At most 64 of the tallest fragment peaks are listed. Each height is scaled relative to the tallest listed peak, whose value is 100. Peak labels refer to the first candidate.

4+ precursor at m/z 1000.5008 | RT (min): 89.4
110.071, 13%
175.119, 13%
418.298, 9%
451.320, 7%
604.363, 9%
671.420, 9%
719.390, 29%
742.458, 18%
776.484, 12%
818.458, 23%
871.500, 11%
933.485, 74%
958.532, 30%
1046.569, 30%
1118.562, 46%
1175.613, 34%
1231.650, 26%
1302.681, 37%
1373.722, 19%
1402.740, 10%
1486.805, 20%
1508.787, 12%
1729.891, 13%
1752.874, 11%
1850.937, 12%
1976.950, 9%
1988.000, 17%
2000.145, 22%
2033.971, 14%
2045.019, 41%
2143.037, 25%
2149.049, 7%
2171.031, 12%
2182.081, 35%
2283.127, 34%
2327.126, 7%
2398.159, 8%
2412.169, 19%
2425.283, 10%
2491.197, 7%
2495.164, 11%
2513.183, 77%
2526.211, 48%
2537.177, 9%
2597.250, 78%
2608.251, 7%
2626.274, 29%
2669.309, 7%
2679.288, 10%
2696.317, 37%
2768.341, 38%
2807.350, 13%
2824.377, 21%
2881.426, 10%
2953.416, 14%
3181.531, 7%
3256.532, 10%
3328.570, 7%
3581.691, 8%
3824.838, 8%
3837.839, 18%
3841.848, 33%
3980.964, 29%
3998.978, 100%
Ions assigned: none
Putative peptide: unknown

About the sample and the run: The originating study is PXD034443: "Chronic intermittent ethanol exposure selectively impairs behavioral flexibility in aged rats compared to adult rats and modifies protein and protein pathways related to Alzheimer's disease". Organism: Rattus norvegicus. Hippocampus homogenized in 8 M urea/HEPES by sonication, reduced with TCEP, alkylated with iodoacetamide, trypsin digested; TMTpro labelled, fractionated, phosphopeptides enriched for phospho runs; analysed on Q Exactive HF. Sample conditions: material: hippocampus; time: aged (70 weeks old at start); tmt mix: ethanol gavage and water gavage rats; fraction: 17. Protein cleavage by trypsin. Spectra from Q Exactive HF.